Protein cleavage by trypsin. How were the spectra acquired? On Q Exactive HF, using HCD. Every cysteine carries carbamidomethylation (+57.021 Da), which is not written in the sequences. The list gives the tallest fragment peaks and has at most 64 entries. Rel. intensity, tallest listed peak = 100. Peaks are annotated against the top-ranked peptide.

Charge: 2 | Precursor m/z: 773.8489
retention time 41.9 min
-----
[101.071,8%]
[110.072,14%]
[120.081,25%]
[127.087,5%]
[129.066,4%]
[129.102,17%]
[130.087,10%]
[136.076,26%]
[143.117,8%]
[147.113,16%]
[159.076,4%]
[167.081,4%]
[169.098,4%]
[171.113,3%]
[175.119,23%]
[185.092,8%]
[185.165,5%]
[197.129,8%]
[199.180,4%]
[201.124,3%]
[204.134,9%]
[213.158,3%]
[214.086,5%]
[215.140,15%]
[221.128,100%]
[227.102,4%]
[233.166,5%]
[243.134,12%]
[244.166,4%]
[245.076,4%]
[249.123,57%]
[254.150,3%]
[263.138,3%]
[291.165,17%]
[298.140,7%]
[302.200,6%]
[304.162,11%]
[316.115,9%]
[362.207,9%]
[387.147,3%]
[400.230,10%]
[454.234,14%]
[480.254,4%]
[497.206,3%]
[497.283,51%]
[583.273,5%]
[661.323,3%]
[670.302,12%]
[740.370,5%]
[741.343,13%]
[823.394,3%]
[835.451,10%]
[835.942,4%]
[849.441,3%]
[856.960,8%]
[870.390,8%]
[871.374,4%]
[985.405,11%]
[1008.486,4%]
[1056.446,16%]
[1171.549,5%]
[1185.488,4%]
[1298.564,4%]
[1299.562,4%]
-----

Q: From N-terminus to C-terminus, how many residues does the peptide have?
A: 14 amino acid residues.

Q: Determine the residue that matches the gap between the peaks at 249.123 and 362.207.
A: The gap equals 113.084 and corresponds to leucine or isoleucine (L/I), which has a residue mass of 113.084.

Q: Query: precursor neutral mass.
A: Applying (m/z − 1.00728) × 2 yields 1545.683 Da.

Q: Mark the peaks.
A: {"147.113": "y1+", "204.134": "y2+", "291.165": "y3+", "454.234": "y4+", "583.273": "y5+", "670.302": "y6+", "741.343": "y7+", "870.390": "y8+", "985.405": "y9+", "1056.446": "y10+", "1185.488": "y11+", "1298.564": "y12+", "249.123": "b2+", "362.207": "b3+", "129.102": "y1-H2O+", "130.087": "y1-NH3+", "221.128": "a2+", "159.076": "int AS", "215.140": "int LE-CO", "243.134": "int LE", "245.076": "int DE", "316.115": "int EAD", "387.147": "int ADEA", "120.081": "F immonium", "136.076": "Y immonium", "1299.562": "y12+ isotope"}

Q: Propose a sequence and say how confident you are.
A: TFLEADEASEYSGK
Posterior probability: 0.99

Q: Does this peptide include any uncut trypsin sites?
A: None.